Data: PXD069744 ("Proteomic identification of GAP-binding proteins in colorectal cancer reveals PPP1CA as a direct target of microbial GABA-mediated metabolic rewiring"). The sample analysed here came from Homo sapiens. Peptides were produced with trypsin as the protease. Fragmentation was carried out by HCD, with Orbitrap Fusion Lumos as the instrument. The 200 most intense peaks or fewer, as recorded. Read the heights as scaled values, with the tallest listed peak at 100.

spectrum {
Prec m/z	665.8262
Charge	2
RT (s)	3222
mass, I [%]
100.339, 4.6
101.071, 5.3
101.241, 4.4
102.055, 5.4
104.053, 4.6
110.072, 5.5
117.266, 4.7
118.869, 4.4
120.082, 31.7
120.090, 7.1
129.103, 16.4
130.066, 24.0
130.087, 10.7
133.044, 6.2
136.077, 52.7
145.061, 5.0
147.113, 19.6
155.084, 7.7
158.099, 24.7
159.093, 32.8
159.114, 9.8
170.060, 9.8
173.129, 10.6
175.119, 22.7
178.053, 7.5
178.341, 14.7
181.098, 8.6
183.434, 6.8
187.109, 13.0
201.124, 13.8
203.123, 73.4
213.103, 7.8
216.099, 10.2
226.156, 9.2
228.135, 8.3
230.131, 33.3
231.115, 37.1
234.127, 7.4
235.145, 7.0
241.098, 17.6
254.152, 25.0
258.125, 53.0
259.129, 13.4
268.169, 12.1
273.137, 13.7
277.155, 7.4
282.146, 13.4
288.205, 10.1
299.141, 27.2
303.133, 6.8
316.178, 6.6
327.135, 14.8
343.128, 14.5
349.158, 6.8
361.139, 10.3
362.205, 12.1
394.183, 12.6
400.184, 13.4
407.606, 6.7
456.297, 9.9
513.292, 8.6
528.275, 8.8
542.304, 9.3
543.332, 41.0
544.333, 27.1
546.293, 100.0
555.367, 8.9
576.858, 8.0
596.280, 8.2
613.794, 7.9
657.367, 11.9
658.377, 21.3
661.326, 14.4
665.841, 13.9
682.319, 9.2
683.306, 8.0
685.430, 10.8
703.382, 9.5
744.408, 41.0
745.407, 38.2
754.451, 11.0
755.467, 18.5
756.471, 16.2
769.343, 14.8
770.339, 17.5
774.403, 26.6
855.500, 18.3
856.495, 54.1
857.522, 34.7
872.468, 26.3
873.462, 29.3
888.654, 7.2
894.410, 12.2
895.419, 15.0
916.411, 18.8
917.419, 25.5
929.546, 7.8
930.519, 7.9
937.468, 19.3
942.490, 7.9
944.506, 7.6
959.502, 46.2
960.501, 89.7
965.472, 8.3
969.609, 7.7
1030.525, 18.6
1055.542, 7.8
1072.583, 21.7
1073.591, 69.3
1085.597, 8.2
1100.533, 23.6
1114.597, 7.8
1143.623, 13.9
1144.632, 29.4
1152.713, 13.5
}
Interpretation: MVYYLDPSSQK - 99%
Precursor mass error: +7.8 ppm | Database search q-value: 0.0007 | From protein: N-alpha-acetyltransferase 15, NatA auxiliary subunit (NAA15, Q9BXJ9) | Location: 771-781 | Observed mass: 1329.638 Da
Peak assignments:
101.071: imm(Q)
104.053: imm(M)
129.103: y1-H2O+
130.087: y1-NH3+
136.077: imm(Y)
147.113: y1+
203.123: a2+
213.103: b2-H2O+
231.115: b2+
303.133: int(SSQ)
362.205: y3+
394.183: b3+
400.184: int(PSSQ)
528.275: y5-H2O+
546.293: y5+
661.326: y6+
774.403: y7+
937.468: y8+
1100.533: y9+
Probably mixed in: WALSQSNPSALR (2+, m/z 665.36): y1+ 175.119, b2+ 258.125, y2+ 288.205, y5+ 543.332, y6+ 657.367, y7+ 744.408, y8+ 872.468, y9+ 959.502, y10+ 1072.583, y11+ 1143.623